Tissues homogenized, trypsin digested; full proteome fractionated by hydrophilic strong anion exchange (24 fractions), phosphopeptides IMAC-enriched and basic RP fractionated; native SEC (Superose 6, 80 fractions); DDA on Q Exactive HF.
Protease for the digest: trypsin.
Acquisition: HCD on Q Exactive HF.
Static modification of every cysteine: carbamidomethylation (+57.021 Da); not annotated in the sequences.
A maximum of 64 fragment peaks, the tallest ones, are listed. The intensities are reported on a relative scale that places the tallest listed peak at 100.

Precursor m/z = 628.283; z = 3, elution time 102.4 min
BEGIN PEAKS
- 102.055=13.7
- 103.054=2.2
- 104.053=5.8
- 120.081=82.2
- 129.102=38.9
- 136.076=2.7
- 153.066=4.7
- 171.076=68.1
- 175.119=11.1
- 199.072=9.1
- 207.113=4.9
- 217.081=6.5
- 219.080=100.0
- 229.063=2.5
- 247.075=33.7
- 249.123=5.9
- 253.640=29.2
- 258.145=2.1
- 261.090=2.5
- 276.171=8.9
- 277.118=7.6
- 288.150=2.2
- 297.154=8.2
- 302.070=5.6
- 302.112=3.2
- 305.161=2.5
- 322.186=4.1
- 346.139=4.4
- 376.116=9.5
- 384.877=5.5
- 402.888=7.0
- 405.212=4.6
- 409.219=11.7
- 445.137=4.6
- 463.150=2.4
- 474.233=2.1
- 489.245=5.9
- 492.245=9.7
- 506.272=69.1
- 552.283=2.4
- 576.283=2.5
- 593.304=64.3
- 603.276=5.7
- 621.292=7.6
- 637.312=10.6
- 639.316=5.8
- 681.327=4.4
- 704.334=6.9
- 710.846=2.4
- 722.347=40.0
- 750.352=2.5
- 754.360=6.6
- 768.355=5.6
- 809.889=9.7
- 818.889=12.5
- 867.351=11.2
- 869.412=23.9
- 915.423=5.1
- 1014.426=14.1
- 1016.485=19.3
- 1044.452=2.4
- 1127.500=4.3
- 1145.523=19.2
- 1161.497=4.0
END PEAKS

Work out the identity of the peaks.
102.055 is imm E | 104.053 is imm M | 120.081 is imm F | 175.119 is y1 | 199.072 is int. ES-H2O | 217.081 is int. ES | 219.080 is a2 | 229.063 is b2-H2O | 247.075 is b2 | 249.123 is int. EF-CO | 253.640 is y4++ | 258.145 is int. KE | 261.090 is int. ME | 276.171 is int. FK | 277.118 is int. EF | 288.150 is y5-H2O++ | 297.154 is y5++ | 305.161 is y2-NH3 | 322.186 is y2 | 376.116 is b3 | 405.212 is int. FKE | 409.219 is y3 | 445.137 is b4-H2O | 463.150 is b4 | 489.245 is y4-NH3 | 492.245 is int. ESFK | 506.272 is y4 | 552.283 is int. FKEF | 576.283 is y5-NH3 | 593.304 is y5 | 637.312 is y10++ | 704.334 is y6-H2O | 710.846 is y11++ | 722.347 is y6 | 754.360 is y12++ | 809.889 is y13-H2O++ | 818.889 is y13++ | 867.351 is b7 | 869.412 is y7 | 1014.426 is b8 | 1016.485 is y8 | 1127.500 is y9-H2O | 1145.523 is y9 | 1161.497 is b9

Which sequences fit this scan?
DMESFKEFFESPSFR
Match confidence: firm

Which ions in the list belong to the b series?
b2, b3, b4, b7, b8 and b9.

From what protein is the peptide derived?
Elongator complex protein 3 (HAG3, Q93ZR1), residues 315 to 329 (not unique: other genes encoding it, 1).